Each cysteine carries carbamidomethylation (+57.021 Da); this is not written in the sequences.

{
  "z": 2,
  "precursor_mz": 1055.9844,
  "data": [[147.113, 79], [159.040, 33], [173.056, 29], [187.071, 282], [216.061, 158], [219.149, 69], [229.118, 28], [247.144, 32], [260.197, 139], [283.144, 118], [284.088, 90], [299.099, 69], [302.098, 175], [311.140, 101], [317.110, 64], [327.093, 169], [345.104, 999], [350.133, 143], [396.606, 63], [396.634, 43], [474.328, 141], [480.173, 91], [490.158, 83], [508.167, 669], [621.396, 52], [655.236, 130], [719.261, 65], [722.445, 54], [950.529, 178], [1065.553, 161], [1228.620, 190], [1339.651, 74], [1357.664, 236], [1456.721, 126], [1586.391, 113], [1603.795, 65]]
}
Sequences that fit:
- [Carbamyl]-DGEYFVEYDGGNTFTILK - 0.90
Mods: carbamylation on the N-terminus
Chemical formula: C96H135N21O33
Calculated monoisotopic mass: 2109.9531 Da
Mass error: +0.5 ppm
Cleavages seen: 14 of 17
Order not shown by the fragments: G10-N12, T15-I16
Peaks accounted for: b3 at 345.104, b4 at 508.167, int(GE) at 187.071, y12 at 1357.664, y11 at 1228.620, y9 at 950.529, b3-H2O at 327.093, y10 at 1065.553, b2 at 216.061, int(GEY) at 350.133, y4 at 474.328, y2 at 260.197, b5 at 655.236, y13 at 1456.721, int(YF-CO) at 283.144, int(YF) at 311.140, a4 at 480.173, b4-H2O at 490.158, y1 at 147.113, y12-H2O at 1339.651, int(FV-CO) at 219.149, y14 at 1603.795, a3 at 317.110, y6 at 722.445, y5 at 621.396, b1 at 159.040, int(FV) at 247.144, int(DG) at 173.056, int(VE) at 229.118

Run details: The sample was taken from Rattus norvegicus. Conditions of this sample: method: nanoLC-MS/MS, data-dependent acquisition, label-free. Cleaved with trypsin.